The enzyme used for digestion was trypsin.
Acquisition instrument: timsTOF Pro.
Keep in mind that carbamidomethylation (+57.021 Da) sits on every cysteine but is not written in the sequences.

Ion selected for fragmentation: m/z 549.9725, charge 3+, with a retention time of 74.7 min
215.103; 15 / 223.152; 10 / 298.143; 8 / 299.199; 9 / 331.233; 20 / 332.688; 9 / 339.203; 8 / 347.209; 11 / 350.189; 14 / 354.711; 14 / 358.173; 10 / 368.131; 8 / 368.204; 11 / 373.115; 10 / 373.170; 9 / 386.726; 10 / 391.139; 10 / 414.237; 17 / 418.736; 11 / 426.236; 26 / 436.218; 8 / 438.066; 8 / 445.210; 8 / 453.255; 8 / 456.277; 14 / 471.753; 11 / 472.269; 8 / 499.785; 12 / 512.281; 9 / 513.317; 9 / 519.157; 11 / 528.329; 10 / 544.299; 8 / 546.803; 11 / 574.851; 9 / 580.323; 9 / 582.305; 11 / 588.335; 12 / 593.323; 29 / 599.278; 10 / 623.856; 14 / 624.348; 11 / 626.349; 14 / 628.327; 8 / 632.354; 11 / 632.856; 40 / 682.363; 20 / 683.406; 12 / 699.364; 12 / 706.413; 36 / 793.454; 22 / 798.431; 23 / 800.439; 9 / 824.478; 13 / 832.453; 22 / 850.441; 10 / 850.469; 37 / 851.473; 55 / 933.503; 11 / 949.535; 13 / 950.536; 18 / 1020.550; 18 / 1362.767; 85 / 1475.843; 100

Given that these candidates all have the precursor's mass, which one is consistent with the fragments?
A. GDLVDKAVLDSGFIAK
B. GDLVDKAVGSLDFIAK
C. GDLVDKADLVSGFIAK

The answer is B. Matched ions (b and y): 10 for A, 14 for B and 8 for C.

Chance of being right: 0.99
Explained peaks:
mz,ion
331.233,y(3)
593.323,y(5)
706.413,y(6)
793.454,y(7)
850.469,y(8)
949.535,y(9)
632.354,y(12) 2+
1362.767,y(13)
1475.843,y(14)
628.327,b(6)
699.364,b(7)
350.189,b(7) 2+
798.431,b(8)
471.753,b(10) 2+
832.453,y(8)-H2O
544.299,p-NH3 3+
215.103,internal-VD
373.170,internal-GSLD
414.237,internal-VDKA